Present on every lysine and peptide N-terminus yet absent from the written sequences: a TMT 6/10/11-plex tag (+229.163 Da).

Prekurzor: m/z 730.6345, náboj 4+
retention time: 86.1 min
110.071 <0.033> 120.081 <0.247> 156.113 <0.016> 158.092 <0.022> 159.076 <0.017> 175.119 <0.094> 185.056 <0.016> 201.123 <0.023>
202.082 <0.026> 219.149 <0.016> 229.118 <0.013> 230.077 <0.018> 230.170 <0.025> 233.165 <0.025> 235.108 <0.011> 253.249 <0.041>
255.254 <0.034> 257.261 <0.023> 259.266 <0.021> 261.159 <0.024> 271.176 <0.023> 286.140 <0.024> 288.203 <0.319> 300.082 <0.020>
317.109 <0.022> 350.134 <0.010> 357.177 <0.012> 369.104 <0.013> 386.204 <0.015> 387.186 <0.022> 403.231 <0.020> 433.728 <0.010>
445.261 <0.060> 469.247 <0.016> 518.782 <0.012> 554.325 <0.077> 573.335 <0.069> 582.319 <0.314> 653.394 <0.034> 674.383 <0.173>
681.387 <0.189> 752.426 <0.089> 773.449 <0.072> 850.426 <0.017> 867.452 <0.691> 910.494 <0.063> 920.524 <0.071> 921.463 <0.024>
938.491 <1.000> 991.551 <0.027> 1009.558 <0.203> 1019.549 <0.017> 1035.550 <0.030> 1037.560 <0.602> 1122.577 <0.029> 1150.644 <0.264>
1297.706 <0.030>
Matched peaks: imm(H) (110.071); imm(F) (120.081); y1-NH3 (158.092); int AS (159.076); y1 (175.119); int VT (201.123); int SN (202.082); int LD (229.118); int ND (230.077); whole tag (230.170); int LF-CO (233.165); int LF (261.159); y2-NH3 (271.176); int VAD (286.140); y2 (288.203); int SND (317.109); int SDF (350.134); int VADA (357.177); y3-NH3 (386.204); int TGLD (387.186); y3 (403.231); b2 (445.261); a3 (554.325); y5 (573.335); b3 (582.319); a4 (653.394); y6 (674.383); b4 (681.387); b5 (752.426); y7 (773.449); b6-NH3 (850.426); b6 (867.452); a7 (910.494); y8 (920.524); b7-NH3 (921.463); b7 (938.491); a8 (1009.558); b8-H2O (1019.549); y9 (1035.550); b8 (1037.560); y10 (1122.577); b9 (1150.644); b10 (1297.706)
Candidates: {"TNHVADAVLFLASNDSDFVTGLDLR": 0.99}
Modifications: only the fixed ones; Chemical formula: C126[13C]4H204N33[15N]O42; Theoretical neutral mass: 2918.4977 Da; Error: +3.8 ppm; Matched intensity: 95%; Bond coverage: 18 of 24; Neutral mass: 2918.509 Da; Residues whose order the peaks leave open: T1-N2, L11-D15, G21-L22

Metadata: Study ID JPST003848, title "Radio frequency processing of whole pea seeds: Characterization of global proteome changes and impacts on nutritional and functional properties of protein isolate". The sample is from Lathyrus oleraceus subsp. oleraceus. Conditions of this sample: material: seed protein isolate. Digestion protease: trypsin. Note that the instrument was Q Exactive.